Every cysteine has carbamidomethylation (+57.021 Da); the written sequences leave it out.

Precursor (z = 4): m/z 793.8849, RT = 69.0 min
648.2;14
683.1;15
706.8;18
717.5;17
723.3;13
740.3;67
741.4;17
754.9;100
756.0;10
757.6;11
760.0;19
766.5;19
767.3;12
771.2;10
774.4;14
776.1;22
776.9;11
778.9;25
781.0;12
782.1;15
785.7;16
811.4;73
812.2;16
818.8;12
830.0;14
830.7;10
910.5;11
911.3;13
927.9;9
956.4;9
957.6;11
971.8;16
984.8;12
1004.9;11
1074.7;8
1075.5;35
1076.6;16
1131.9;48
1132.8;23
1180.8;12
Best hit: FGSFHSPALEDADFDGKPMVLVAGQYSTGK at M+1, likely
Precursor neutral mass: 3171.510 Da (M+1 peak)
Interpreted peaks:
683.1: y6
740.3: y7
741.4: y7 isotope
754.9: b21+++
811.4: y8
812.2: y8 isotope
818.8: b15++
911.3: b17++
1075.5: b20++
1131.9: b21++

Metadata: Protein cleavage by trypsin. Fragmented by CID. The fragment scans are low resolution (about ±0.5 m/z).